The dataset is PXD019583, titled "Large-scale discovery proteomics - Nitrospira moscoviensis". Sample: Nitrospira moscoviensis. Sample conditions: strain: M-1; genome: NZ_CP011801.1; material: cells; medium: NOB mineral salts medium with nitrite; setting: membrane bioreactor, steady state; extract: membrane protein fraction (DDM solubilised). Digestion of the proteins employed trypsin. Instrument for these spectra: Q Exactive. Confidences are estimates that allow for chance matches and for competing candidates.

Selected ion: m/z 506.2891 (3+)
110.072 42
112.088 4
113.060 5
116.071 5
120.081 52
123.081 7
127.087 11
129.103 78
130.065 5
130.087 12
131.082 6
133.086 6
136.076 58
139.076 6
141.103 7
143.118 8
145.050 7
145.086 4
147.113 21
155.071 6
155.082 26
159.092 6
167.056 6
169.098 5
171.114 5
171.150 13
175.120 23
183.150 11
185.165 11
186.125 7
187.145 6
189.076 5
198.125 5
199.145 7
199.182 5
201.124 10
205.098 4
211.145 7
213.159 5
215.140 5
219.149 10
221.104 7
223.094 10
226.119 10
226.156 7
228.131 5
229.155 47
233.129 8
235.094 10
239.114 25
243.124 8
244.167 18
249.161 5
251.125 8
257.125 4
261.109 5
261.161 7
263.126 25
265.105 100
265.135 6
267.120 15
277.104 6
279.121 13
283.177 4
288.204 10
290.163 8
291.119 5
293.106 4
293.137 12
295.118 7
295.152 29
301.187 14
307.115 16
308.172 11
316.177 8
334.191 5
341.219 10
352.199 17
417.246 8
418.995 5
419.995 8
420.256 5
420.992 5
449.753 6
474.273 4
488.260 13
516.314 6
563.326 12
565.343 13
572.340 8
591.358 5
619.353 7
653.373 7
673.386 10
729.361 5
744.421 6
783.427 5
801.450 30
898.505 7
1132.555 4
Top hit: HTIPGIPGATGTIGPK
How sure: 0.99
Also possible: n/a
Calculated mass: 1515.8409 Da
Explained intensity: 30%
Backbone bonds with an ion: 10 of 15
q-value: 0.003
Protein match: Putative dihem cytochrome c (NITMOv2_3642, A0A0K2GGR8)
Species: Nitrospira moscoviensis
Observed mass: 1515.845 Da
Specificity: one end was not made by the enzyme
Residues whose order the peaks leave open: H1-T2, P4-I6, G11-I13
Labelled peaks:
110.072 imm H
129.103 y1-H2O
130.087 y1-NH3
147.113 y1
221.104 b2-H2O
226.119 int PGA
226.156 y2-H2O
239.114 b2
244.167 y2
249.161 y5-H2O^2+
283.177 y3-H2O
301.187 y3
334.191 b3-H2O
352.199 b3
449.753 y10^2+
488.260 b5-H2O
572.340 y6
591.358 a6
619.353 b6
673.386 y7
744.421 y8
783.427 y9-H2O
801.450 y9
898.505 y10